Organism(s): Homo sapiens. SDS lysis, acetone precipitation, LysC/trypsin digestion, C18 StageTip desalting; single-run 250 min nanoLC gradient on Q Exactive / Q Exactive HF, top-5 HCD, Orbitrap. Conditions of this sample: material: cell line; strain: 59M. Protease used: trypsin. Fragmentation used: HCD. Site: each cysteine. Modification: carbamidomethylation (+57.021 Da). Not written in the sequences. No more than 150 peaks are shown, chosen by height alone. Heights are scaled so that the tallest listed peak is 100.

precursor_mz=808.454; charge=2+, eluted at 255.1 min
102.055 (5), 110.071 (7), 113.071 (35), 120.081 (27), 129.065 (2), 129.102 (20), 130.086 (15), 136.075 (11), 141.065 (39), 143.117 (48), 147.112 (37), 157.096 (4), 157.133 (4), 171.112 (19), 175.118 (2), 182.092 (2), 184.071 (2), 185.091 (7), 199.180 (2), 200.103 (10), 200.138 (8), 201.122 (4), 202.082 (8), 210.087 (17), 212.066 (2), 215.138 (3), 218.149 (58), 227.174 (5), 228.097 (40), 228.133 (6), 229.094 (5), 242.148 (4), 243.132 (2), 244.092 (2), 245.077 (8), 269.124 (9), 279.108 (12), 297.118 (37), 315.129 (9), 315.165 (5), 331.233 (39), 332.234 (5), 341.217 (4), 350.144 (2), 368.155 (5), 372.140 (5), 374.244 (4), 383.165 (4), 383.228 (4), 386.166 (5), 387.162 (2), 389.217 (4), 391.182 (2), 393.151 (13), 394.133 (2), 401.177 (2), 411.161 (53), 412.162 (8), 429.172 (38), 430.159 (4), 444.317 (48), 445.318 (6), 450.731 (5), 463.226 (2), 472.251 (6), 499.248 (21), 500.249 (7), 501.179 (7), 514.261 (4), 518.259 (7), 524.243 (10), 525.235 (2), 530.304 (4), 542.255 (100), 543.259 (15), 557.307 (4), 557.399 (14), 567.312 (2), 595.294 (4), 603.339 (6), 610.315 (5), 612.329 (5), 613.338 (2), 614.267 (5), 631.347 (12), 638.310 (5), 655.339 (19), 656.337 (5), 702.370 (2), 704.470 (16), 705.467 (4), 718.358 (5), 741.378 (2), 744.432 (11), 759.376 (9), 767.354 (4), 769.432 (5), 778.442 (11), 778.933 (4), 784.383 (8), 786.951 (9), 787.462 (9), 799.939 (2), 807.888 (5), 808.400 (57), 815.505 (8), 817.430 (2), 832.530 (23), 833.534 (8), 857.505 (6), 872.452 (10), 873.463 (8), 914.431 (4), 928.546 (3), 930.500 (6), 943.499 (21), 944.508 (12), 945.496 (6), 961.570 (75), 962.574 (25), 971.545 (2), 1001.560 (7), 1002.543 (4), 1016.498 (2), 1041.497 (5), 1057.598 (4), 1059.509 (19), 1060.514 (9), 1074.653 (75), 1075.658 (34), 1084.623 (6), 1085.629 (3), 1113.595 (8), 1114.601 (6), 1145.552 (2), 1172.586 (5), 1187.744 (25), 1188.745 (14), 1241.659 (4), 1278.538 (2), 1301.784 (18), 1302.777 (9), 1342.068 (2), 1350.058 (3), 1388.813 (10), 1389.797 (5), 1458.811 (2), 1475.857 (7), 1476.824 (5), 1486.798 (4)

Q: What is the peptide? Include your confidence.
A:
1) [+43.0058]-PSSNLLEQFILLAK (near certain, 99%)

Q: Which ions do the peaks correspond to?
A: 102.055 [imm. E], 113.071 [a1], 120.081 [imm. F], 129.102 [y1-H2O], 130.086 [y1-NH3], 141.065 [b1], 147.112 [y1], 184.071 [int. SN-H2O], 199.180 [int. LL-CO], 200.103 [a2], 200.138 [y2-H2O], 201.122 [y2-NH3], 202.082 [int. SN], 210.087 [b2-H2O], 215.138 [int. LE-CO], 218.149 [y2], 227.174 [int. LL], 228.097 [b2], 228.133 [int. NL], 243.132 [int. LE], 297.118 [b3-H2O], 315.129 [b3], 315.165 [int. SNL], 331.233 [y3], 332.234 [y3 M+1], 341.217 [int. NLL], 374.244 [int. FIL], 389.217 [int. QFI], 401.177 [a4], 411.161 [b4-H2O], 412.162 [b4-H2O M+1], 429.172 [b4], 444.317 [y4], 445.318 [y4 M+1], 514.261 [a5], 518.259 [int. LEQF], 524.243 [b5-H2O], 525.235 [b5-NH3], 542.255 [b5], 543.259 [b5 M+1], 557.399 [y5], 638.310 [b6-NH3], 655.339 [b6], 656.337 [b6 M+1], 704.470 [y6], 767.354 [b7-NH3], 784.383 [b7], 799.939 [precursor-NH3(2+)], 815.505 [y7-NH3], 832.530 [y7], 833.534 [y7 M+1], 961.570 [y8], 962.574 [y8 M+1], 1041.497 [b9-H2O], 1059.509 [b9], 1060.514 [b9 M+1], 1074.653 [y9], 1075.658 [y9 M+1], 1172.586 [b10], 1187.744 [y10], 1188.745 [y10 M+1], 1301.784 [y11], 1302.777 [y11 M+1], 1388.813 [y12], 1458.811 [y13-NH3]

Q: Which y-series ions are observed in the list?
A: y1, y2, y3, y4, y5, y6, y7, y8, y9, y10, y11 and y12.